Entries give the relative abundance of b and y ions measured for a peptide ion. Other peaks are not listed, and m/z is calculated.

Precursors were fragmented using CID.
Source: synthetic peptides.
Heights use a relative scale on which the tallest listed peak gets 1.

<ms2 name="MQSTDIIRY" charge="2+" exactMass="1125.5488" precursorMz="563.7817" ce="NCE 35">
<mzs>182.081 260.106 338.182 347.138 448.186 451.266 473.245 498.261 676.297 679.377 780.425 789.381 867.457 945.482 995.516</mzs>
<intensities>0.02 0.37 0.22 0.07 0.01 0.14 0.37 0.06 0.04 0.09 0.16 0.06 1.00 0.03 0.04</intensities>
<ann>"y1" "b2" "y2" "b3" "b4" "y3" "b8 2+" "y8 2+" "b6" "y5" "y6" "b7" "y7" "b8" "y8"</ann>
</ms2>

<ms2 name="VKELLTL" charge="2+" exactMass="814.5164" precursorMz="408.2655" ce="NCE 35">
<mzs>132.102 228.171 233.150 342.718 346.234 357.213 459.318 470.297 583.381 588.360 684.429 716.455</mzs>
<intensities>0.29 0.25 0.82 0.14 0.42 0.07 0.04 0.54 0.84 0.36 1.00 0.20</intensities>
<ann>"y1" "b2" "y2" "b6 2+" "y3" "b3" "y4" "b4" "b5" "y5" "b6" "y6"</ann>
</ms2>

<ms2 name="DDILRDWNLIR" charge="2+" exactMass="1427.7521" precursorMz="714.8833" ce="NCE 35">
<mzs>344.145 401.287 457.229 515.330 543.314 599.856 613.330 657.370 701.409 728.357 816.436 914.437 1028.480 1141.564 1254.648</mzs>
<intensities>0.02 0.02 0.02 0.02 0.02 1.00 0.05 0.36 0.25 0.15 0.08 0.01 0.03 0.05 0.09</intensities>
<ann>"b3" "y3" "b4" "y4" "y8 2+" "y9 2+" "b5" "y10 2+" "y5" "b6" "y6" "b7" "b8" "b9" "b10"</ann>
</ms2>

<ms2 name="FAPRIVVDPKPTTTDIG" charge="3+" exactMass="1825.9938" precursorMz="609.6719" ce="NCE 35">
<mzs>572.298 585.351 711.909 762.433 819.946</mzs>
<intensities>0.02 0.76 0.02 0.03 1.00</intensities>
<ann>"y11 2+" "b5" "b13 2+" "b14 2+" "b15 2+"</ann>
</ms2>

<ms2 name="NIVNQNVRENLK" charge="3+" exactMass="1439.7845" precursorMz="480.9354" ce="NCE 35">
<mzs>228.134 327.203 469.762 557.802 591.305 607.336</mzs>
<intensities>0.08 0.02 0.04 0.12 0.02 1.00</intensities>
<ann>"b2" "b3" "b8 2+" "y9 2+" "b10 2+" "y10 2+"</ann>
</ms2>

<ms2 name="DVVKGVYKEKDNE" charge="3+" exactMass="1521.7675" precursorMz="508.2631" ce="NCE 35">
<mzs>215.103 262.103 299.682 314.171 317.638 377.130 381.685 442.266 463.217 499.287 541.262 573.830 598.356 605.309 631.343 634.268 654.843 688.364 704.378 761.419 762.363 889.514 925.426 1081.516</mzs>
<intensities>0.14 0.05 0.01 0.03 0.01 0.01 0.05 0.05 0.06 0.09 0.19 0.09 0.09 0.37 0.19 0.24 1.00 0.20 0.02 0.08 0.11 0.01 0.03 0.04</intensities>
<ann>"b2" "y2" "b6 2+" "b3" "y5 2+" "y3" "y6 2+" "b4" "y7 2+" "b5" "y9 2+" "b10 2+" "b6" "y10 2+" "b11 2+" "y5" "y11 2+" "b12 2+" "y12 2+" "b7" "y6" "b8" "y7" "y9"</ann>
</ms2>

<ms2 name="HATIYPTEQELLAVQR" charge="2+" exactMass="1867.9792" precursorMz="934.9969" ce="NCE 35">
<mzs>310.151 402.246 423.235 473.283 586.298 642.351 699.451 723.883 828.494 913.441 956.552 1041.500 1085.595 1170.543 1186.643 1283.695 1396.711 1446.759 1467.748 1559.843 1566.816 1660.891 1694.875 1731.928</mzs>
<intensities>0.03 0.02 0.04 0.05 0.21 0.02 0.04 0.03 0.02 0.03 0.06 0.01 0.02 0.02 0.04 1.00 0.05 0.43 0.04 0.12 0.03 0.27 0.02 0.02</intensities>
<ann>"b3" "y3" "b4" "y4" "b5" "y11 2+" "y6" "y12 2+" "y7" "b8" "y8" "b9" "y9" "b10" "y10" "y11" "b12" "y12" "b13" "y13" "b14" "y14" "b15" "y15"</ann>
</ms2>

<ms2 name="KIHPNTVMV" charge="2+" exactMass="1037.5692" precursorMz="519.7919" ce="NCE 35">
<mzs>242.186 249.127 348.195 379.245 395.732 449.243 455.744 461.252 476.298 563.286 590.341 660.339 691.389 790.457 797.397 910.482 921.497</mzs>
<intensities>0.03 0.20 0.01 0.47 0.26 0.03 0.04 1.00 0.03 0.02 0.03 0.56 0.05 0.62 0.06 0.02 0.11</intensities>
<ann>"b2" "y2" "y3" "b3" "b7 2+" "y4" "y8 2+" "b8 2+" "b4" "y5" "b5" "y6" "b6" "b7" "y7" "y8" "b8"</ann>
</ms2>

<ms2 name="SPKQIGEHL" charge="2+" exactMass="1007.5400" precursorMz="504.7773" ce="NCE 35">
<mzs>185.092 269.161 313.187 370.701 398.203 412.735 439.230 441.246 455.225 461.261 554.330 568.309 611.351 696.367 740.394 824.462 877.453</mzs>
<intensities>0.04 0.17 0.07 0.02 0.02 1.00 0.80 0.09 0.23 0.20 0.11 0.22 0.02 0.14 0.18 0.10 0.01</intensities>
<ann>"b2" "y2" "b3" "b7 2+" "y3" "y7 2+" "b8 2+" "b4" "y4" "y8 2+" "b5" "y5" "b6" "y6" "b7" "y7" "b8"</ann>
</ms2>

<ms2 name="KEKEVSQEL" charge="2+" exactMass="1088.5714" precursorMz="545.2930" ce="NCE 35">
<mzs>258.145 261.145 351.195 386.240 389.203 415.224 476.235 479.746 515.282 575.304 614.351 701.383 704.346 829.441 832.441 958.484 961.484</mzs>
<intensities>0.12 0.14 0.06 0.14 0.14 0.12 0.29 1.00 0.16 0.08 0.78 0.29 0.08 0.63 0.27 0.10 0.43</intensities>
<ann>"b2" "y2" "b6 2+" "b3" "y3" "b7 2+" "y4" "b8 2+" "b4" "y5" "b5" "b6" "y6" "b7" "y7" "b8" "y8"</ann>
</ms2>

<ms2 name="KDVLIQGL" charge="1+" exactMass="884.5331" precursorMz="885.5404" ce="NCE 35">
<mzs>317.182 343.198 430.266 456.282 543.350 569.366 642.419 697.424 754.446 757.445</mzs>
<intensities>0.04 0.07 0.03 0.21 0.05 1.00 0.07 0.72 0.32 0.03</intensities>
<ann>"y3" "b3" "y4" "b4" "y5" "b5" "y6" "b6" "b7" "y7"</ann>
</ms2>